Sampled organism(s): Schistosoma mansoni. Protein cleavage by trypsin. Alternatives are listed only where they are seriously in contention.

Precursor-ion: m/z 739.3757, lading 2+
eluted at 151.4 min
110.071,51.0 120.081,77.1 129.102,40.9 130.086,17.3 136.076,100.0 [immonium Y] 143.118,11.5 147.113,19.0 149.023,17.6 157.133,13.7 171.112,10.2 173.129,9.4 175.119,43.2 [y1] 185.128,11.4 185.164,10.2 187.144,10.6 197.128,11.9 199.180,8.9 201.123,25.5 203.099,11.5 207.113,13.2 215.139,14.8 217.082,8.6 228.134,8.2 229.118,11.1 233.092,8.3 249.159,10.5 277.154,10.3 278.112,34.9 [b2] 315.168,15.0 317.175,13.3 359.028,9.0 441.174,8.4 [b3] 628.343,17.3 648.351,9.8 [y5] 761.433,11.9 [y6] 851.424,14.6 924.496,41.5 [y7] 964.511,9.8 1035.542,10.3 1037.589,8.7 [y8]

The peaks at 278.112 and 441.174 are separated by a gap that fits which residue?
It works out to 163.062, which fits tyrosine (Y) (residue mass 163.063).

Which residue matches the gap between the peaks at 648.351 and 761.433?
Observed difference: 113.082. Matching residue: leucine or isoleucine (L/I). Residue mass: 113.084.

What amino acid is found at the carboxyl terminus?
R, arginine.

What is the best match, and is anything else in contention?
YNYLYLVC(cam)LTR (0.99)

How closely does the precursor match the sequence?
The calculated m/z comes out at 739.3790, for an error of -4.5 ppm.

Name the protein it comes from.
Putative clathrin coat assembly protein ap-1 (A0A3Q0KGX2), residues 62 to 72.